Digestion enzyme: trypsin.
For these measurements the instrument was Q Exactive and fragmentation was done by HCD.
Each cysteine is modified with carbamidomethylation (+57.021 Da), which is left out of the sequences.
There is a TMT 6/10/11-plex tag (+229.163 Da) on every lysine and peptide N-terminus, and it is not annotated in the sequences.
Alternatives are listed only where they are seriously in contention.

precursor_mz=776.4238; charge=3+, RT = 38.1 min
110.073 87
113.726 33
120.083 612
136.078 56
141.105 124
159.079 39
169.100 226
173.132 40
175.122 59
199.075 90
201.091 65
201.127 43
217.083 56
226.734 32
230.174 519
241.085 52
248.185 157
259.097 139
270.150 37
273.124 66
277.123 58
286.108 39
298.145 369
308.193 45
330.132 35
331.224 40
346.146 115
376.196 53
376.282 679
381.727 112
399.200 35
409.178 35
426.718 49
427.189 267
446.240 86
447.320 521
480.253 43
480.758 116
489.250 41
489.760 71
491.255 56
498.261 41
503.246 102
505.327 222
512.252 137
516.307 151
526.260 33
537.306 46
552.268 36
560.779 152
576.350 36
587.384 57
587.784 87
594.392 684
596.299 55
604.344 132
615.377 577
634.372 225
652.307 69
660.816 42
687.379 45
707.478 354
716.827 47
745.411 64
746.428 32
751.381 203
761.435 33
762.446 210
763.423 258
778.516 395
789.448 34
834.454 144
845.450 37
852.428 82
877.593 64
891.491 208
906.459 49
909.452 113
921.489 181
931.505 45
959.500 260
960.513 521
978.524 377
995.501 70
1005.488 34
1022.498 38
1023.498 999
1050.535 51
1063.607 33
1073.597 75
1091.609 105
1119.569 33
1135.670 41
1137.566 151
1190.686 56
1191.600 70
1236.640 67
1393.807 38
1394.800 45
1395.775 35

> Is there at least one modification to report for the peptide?
No, nothing to report.

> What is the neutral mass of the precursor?
(m/z − 1.00728) × 3 = 2326.250 Da.

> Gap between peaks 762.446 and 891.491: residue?
Between the peaks lies a gap of 129.045, matching glutamate (E), for which the residue mass is 129.043.

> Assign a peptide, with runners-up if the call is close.
TANVFESIVSESAEEEK 99%

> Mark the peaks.
120.083	Imm-F
230.174	cleaved tag
330.132	internal-AEE
331.224	b1
376.196	internal-VFE
376.282	y1
505.327	y2
516.307	b3
560.779	y8-NH3^2
587.384	a4
615.377	b4
634.372	y3
745.411	y4-H2O
762.446	b5
763.423	y4
834.454	y5
891.491	b6
921.489	y6
960.513	b7-H2O
978.524	b7
1050.535	y7
1063.607	a8
1073.597	b8-H2O
1091.609	b8
1137.566	y8
1190.686	b9
1236.640	y9